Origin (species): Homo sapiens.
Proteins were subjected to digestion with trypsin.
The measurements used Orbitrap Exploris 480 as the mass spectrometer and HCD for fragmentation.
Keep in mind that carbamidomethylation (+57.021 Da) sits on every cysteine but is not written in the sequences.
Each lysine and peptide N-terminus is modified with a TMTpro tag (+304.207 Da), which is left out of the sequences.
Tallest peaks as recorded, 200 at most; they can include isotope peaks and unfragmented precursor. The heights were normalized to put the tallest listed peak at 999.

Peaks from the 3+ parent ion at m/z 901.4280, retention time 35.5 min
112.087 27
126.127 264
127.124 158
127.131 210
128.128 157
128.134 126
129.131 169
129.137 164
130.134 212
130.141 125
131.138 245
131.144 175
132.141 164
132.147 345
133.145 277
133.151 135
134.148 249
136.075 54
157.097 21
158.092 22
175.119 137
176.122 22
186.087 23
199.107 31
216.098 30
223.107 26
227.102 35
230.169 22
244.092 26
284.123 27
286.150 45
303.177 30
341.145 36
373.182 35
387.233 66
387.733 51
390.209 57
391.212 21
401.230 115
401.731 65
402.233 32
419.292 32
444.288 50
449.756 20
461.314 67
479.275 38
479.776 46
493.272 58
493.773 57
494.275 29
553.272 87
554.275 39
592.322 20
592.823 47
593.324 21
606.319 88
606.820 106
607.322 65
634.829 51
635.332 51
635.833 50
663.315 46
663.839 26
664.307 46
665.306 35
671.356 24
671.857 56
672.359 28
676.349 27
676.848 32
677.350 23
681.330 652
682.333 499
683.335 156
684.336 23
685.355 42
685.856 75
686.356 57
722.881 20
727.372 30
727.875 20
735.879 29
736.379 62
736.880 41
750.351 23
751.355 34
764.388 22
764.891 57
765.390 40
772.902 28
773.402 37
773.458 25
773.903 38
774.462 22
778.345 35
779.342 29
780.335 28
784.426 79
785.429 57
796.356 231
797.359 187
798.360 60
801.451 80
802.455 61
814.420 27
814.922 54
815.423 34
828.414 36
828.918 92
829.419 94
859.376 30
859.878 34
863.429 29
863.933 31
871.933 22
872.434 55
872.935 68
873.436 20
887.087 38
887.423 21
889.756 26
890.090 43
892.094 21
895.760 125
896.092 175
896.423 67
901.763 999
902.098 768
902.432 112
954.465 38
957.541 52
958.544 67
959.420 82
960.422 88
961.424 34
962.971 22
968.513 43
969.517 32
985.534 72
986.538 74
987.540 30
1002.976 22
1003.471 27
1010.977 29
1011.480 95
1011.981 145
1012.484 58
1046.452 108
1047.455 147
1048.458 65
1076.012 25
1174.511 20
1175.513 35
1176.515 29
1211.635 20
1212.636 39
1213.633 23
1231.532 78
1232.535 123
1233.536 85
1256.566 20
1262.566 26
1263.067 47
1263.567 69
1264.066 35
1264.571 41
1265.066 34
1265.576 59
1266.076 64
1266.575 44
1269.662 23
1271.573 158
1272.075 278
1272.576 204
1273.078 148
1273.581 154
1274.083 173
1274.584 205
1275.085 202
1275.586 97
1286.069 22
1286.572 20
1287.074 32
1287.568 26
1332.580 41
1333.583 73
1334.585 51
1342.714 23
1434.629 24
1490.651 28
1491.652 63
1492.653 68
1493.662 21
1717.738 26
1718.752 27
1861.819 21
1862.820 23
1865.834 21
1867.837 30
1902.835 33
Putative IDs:
- RPGGEPSPEGTTGQSYN[Deamidated]QYSQR with an M+1 precursor: 90%
Formula: C107[13C]7H174N32[15N]2O42
Intensity explained: 63%
Bond coverage: 17 of 21
Protein's organism: Homo sapiens
Order not fixed by the main ion series: P2-E5, P8-E9
Marked peaks: 175.119 is y1, 303.177 is y2, 390.209 is y3, 553.272 is y4, 681.330 is y5, 796.356 is y6, 959.420 is y7, 1046.452 is y8, 1174.511 is y9, 1231.532 is y10, 1332.580 is y11, 1490.651 is y13, 461.314 is b1, 801.451 is b5, 401.230 is b5(2+), 449.756 is b6(2+), 985.534 is b7, 493.272 is b7(2+), 1211.635 is b9, 606.319 is b9(2+), 634.829 is b10(2+), 685.355 is b11(2+), 735.879 is b12(2+), 764.388 is b13(2+), 828.414 is b14(2+), 871.933 is b15(2+), 1010.977 is b17(2+), 158.092 is y1-NH3, 286.150 is y2-NH3, 373.182 is y3-NH3, 663.315 is y5-H2O, 664.307 is y5-NH3, 778.345 is y6-H2O, 784.426 is b5-NH3, 968.513 is b7-NH3, 676.349 is b11-H2O(2+), 773.458 is a5, 957.541 is a7, 186.087 is GQ internal, 199.107 is EP-CO internal, 216.098 is QS internal, 227.102 is EP internal, 244.092 is N[Deamidated]Q internal, 284.123 is GEP internal, 341.145 is PGGE internal, 112.087 is Imm-R-NH3, 136.075 is Imm-Y, 126.127 is reporter ion, 127.124 is reporter ion, 127.131 is reporter ion, 128.128 is reporter ion, 128.134 is reporter ion, 129.131 is reporter ion, 129.137 is reporter ion, 130.134 is reporter ion, 130.141 is reporter ion, 131.138 is reporter ion, 131.144 is reporter ion, 132.141 is reporter ion, 132.147 is reporter ion, 133.145 is reporter ion, 133.151 is reporter ion, 134.148 is reporter ion, 176.122 is y1 M+1, 391.212 is y3 M+1, 401.731 is b5(2+) M+1, 402.233 is b5(2+) M+2, 493.773 is b7(2+) M+1, 494.275 is b7(2+) M+2, 554.275 is y4 M+1, 606.820 is b9(2+) M+1, 607.322 is b9(2+) M+2, 635.332 is b10(2+) M+1, 635.833 is b10(2+) M+2, 665.306 is y5-NH3 M+1, 676.848 is b11-H2O(2+) M+1, 677.350 is b11-H2O(2+) M+2, 682.333 is y5 M+1, 683.335 is y5 M+2, 684.336 is y5 M+3, 685.856 is b11(2+) M+1, 686.356 is b11(2+) M+2, 736.379 is b12(2+) M+1, 736.880 is b12(2+) M+2, 764.891 is b13(2+) M+1, 765.390 is b13(2+) M+2, 774.462 is a5 M+1, 779.342 is y6-H2O M+1, 785.429 is b5-NH3 M+1, 797.359 is y6 M+1, 798.360 is y6 M+2, 802.455 is b5 M+1, 828.918 is b14(2+) M+1, 829.419 is b14(2+) M+2, 872.434 is b15(2+) M+1, 872.935 is b15(2+) M+2, 873.436 is b15(2+) M+3, 958.544 is a7 M+1, 960.422 is y7 M+1, 961.424 is y7 M+2, 969.517 is b7-NH3 M+1, 986.538 is b7 M+1, 987.540 is b7 M+2, 1011.480 is b17(2+) M+1, 1011.981 is b17(2+) M+2, 1012.484 is b17(2+) M+3, 1047.455 is y8 M+1, 1048.458 is y8 M+2, 1175.513 is y9 M+1, 1176.515 is y9 M+2, 1212.636 is b9 M+1, 1213.633 is b9 M+2, 1232.535 is y10 M+1, 1233.536 is y10 M+2, 1333.583 is y11 M+1, 1334.585 is y11 M+2, 1491.652 is y13 M+1, 1492.653 is y13 M+2, 1493.662 is y13 M+3